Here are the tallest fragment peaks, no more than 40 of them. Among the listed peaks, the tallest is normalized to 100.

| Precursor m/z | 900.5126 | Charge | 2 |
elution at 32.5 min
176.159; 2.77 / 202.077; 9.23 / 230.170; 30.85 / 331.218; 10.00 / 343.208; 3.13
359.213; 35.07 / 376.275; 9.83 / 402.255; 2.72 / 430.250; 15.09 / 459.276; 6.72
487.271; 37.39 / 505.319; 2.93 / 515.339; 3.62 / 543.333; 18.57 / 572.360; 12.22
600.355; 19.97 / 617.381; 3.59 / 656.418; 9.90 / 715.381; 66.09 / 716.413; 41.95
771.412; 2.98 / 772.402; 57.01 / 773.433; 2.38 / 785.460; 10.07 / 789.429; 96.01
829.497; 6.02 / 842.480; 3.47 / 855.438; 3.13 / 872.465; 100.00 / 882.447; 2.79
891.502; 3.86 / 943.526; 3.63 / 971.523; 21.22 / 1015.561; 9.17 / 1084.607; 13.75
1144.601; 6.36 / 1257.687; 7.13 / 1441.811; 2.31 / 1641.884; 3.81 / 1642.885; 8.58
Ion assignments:
y1 376.275
y2 505.319
y4 716.413
y5 829.497
y7 1015.561
y8 1144.601
y9 1257.687
y11 1441.811
b1 359.213
b2 430.250
b3 543.333
b4 656.418
b5 785.460
b6 842.480
b7 971.523
b8 1084.607
a1 331.218
a2 402.255
a3 515.339
a7 943.526
prec-H2O++ 891.502
cleaved tag 230.170
Candidates, best first:
- (+229.16)-EAILEGEIPNEK(+229.16) (99%)
Modified residues: a TMT 6/10/11-plex tag on the N-terminus and a TMT 6/10/11-plex tag on K12 | Elemental formula: C74[13C]8H136N16[15N]2O26 | Theoretical neutral mass: 1799.0082 Da | Matched intensity: 38% | Residues the ladder does not order: P9-N10

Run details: Organism of origin: Chryseobacterium sp. P567. Sample details: strain: WX1; material: cells; time: 24 h; medium: doxycycline degradation medium. Protein digestion was performed with trypsin. The instrument was Orbitrap Exploris 480, and the fragmentation method was HCD.